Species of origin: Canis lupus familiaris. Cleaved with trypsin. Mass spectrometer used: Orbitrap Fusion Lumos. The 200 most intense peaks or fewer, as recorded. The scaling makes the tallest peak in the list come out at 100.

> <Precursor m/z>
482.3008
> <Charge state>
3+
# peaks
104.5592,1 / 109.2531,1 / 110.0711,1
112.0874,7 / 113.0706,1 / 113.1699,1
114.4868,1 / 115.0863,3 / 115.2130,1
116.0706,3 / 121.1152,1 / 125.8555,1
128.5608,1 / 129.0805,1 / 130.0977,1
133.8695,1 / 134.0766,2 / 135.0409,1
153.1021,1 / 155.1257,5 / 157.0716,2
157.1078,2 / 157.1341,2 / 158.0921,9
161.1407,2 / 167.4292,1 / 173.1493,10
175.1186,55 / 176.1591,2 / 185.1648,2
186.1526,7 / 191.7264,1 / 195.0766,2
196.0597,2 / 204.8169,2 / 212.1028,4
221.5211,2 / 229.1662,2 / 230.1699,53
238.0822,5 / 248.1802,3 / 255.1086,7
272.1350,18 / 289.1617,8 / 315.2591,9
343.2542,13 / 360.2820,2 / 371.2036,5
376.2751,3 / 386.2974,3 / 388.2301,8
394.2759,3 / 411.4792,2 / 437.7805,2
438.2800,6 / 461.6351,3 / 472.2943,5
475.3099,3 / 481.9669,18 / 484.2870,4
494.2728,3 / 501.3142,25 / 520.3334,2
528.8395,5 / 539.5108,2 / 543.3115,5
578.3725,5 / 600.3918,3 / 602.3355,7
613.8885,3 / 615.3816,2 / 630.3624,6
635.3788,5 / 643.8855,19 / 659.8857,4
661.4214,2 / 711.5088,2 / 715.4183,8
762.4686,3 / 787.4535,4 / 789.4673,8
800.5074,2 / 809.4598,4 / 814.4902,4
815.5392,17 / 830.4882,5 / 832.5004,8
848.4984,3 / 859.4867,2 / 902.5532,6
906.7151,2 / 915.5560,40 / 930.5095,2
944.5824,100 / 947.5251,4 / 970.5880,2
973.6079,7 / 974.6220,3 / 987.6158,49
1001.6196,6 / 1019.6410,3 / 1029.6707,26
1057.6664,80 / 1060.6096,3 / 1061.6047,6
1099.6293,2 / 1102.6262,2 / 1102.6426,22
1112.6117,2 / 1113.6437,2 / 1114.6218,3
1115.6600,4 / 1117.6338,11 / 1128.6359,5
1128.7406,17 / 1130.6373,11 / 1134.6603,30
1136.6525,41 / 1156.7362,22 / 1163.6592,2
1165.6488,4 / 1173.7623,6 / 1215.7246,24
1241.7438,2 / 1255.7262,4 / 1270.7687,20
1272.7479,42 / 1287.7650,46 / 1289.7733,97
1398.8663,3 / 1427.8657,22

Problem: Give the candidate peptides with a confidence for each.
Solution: [TMT6plex]-IDK[TMT6plex]ELVNR - almost certain

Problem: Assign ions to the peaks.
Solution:
m/z 112.0874: immonium R-17
m/z 157.1078: y1-18
m/z 158.0921: y1-17
m/z 175.1186: y1
m/z 230.1699: whole tag
m/z 272.1350: y2-17
m/z 289.1617: y2
m/z 315.2591: a1
m/z 343.2542: b1
m/z 371.2036: y3-17
m/z 388.2301: y3
m/z 484.2870: y4-17
m/z 501.3142: y4
m/z 520.3334: b5-18^2
m/z 543.3115: y7-17^2
m/z 600.3918: internal K[TMT6plex]EL
m/z 602.3355: internal DK[TMT6plex]E
m/z 630.3624: y5
m/z 715.4183: internal DK[TMT6plex]EL
m/z 815.5392: b3
m/z 944.5824: b4
m/z 970.5880: y6-17
m/z 987.6158: y6
m/z 1029.6707: a5
m/z 1057.6664: b5
m/z 1102.6426: y7
m/z 1128.7406: a6
m/z 1156.7362: b6
m/z 1270.7687: b7